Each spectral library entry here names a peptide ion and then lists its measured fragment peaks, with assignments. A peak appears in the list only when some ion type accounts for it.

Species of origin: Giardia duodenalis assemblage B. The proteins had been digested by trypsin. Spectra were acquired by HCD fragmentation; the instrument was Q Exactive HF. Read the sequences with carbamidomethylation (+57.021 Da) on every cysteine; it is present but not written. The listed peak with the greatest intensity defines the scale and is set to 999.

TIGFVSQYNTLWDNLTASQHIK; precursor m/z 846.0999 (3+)
177.10(69) (int(GF-CO))
187.14(999) (a2)
205.10(97) (int(GF))
215.14(250) (b2)
216.10(105) (int(SQ))
251.15(23) (int(HI))
260.20(42) (y2)
272.16(172) (b3)
278.11(31) (int(YN))
304.16(62) (int(GFV))
318.18(25) (int(IGF))
361.15(35) (int(SQY-H2O))
379.16(52) (int(SQY))
397.26(74) (y3)
401.22(34) (b4-H2O)
419.23(60) (b4)
500.28(23) (b5-H2O)
525.32(27) (y4)
612.35(111) (y5)
683.39(104) (y6)
784.43(226) (y7)
820.92(27) (y14(2+))
897.53(50) (y8)
902.45(40) (y15(2+))
966.47(25) (y16(2+))
992.48(44) (b9-H2O)
1001.49(41) (y17-NH3(2+))
1010.00(64) (y17(2+))
1011.55(135) (y9)
1059.54(47) (y18(2+))
1094.53(26) (b10-NH3)
1109.56(34) (y10-NH3)
1126.58(215) (y10)
1161.58(48) (y20(2+))
1295.65(43) (y11-NH3)
1312.66(296) (y11)
1425.74(74) (y12)
1526.79(57) (y13)
1640.83(58) (y14)
1803.92(45) (y15)
Posterior probability: 99%